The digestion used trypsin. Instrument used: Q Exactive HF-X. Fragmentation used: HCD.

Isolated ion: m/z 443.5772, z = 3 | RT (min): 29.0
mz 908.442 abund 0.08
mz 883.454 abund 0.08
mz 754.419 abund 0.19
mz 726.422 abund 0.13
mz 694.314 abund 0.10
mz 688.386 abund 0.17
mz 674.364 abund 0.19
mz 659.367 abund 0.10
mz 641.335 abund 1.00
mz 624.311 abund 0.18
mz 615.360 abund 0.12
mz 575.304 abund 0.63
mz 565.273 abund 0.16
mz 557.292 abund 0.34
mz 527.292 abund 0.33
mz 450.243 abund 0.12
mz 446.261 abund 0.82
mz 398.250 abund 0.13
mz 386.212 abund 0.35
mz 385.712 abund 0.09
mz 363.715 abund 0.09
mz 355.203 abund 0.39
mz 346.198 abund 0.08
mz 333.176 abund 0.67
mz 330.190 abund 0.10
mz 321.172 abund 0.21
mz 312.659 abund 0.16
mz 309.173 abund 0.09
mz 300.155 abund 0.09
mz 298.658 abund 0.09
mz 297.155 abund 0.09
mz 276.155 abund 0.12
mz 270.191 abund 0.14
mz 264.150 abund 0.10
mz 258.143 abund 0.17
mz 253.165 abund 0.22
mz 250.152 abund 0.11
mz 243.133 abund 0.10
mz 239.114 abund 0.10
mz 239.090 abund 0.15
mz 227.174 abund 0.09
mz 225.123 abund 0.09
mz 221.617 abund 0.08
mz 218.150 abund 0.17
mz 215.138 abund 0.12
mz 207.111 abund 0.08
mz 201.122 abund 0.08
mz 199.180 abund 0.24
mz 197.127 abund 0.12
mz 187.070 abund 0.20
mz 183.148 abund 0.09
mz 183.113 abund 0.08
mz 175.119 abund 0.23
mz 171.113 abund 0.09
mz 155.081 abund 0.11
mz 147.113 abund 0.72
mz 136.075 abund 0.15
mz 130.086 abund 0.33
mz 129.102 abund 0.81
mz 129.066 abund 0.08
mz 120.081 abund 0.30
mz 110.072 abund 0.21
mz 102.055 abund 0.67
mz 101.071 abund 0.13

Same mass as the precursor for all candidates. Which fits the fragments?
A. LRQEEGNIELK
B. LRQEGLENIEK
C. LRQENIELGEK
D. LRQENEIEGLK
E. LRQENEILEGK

C, which is LRQENIELGEK.

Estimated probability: 0.99
Annotation:
y1	147.113
y2	276.155
y3	333.176
y4	446.261
y5	575.304
y6	688.386
b2	270.191
b3	398.250
b4	527.292
b4²⁺	264.150
b5	641.335
b5²⁺	321.172
b6	754.419
b7	883.454
y1-H2O	129.102
y1-NH3	130.086
y2-H2O	258.143
y5-H2O	557.292
b2-NH3	253.165
b5-NH3	624.311
b5-NH3²⁺	312.659
a6	726.422
internal-LG	171.113
internal-GE	187.070
internal-IE-CO	215.138
internal-IE-H2O	225.123
internal-IE	243.133
internal-ELG	300.155
immonium Q	101.071
immonium E	102.055
Likely co-fragmented peptide: GQTHTLEDFQR (3+, m/z 444.55): y1 175.119, y3 450.243, y4 565.273, y5 694.314, y7 908.442